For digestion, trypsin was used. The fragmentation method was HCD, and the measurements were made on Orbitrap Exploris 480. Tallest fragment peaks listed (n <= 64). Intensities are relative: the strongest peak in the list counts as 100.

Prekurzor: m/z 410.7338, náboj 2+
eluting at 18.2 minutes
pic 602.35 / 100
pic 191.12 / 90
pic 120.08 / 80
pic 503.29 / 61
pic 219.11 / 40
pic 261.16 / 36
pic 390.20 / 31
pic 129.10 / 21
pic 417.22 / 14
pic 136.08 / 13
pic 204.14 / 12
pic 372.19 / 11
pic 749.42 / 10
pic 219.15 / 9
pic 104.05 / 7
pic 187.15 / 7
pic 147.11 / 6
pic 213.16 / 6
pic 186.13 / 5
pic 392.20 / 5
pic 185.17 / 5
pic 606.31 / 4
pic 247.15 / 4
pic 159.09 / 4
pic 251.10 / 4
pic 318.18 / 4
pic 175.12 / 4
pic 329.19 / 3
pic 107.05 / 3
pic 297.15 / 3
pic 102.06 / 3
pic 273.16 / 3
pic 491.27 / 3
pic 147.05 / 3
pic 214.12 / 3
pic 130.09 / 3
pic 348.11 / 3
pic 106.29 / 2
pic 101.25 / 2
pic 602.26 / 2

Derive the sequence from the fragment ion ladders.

For precursor m/z 410.7338 and charge 2+: neutral mass 819.453 Da.

y series, reading in from the C-terminus, initial value water plus a proton (19.018):
y1 147.11: +128.09 = K
y2 204.14: +57.03 = G
y3 261.16: +57.02 = G
y4 390.20: +129.04 = E
y5 503.29: +113.09 = L/I
y6 602.35: +99.06 = V
y7 749.42: +147.07 = F
Last y ion to MH+: 71.04 = A

Beginning at a proton (1.007), read the b ions from the N-terminus:
b2 219.11: +218.10 = possibly A + F (order not shown)
b3 318.18: +99.07 = V

The matching peptide is AFVLEGGK; 819.449 Da is its calculated mass. The ladders do not distinguish L from I.

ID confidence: confident
Annotation: 102.06 Imm-E; 120.08 Imm-F; 129.10 y_1-H2O; 130.09 y_1-NH3; 147.11 y_1; 185.17 internal-VL-CO; 186.13 y_2-H2O; 191.12 a_2; 204.14 y_2; 213.16 internal-VL; 219.11 b_2; 219.15 internal-FV-CO; 247.15 internal-FV; 261.16 y_3; 318.18 b_3; 372.19 y_4-H2O; 390.20 y_4; 503.29 y_5; 602.35 y_6; 749.42 y_7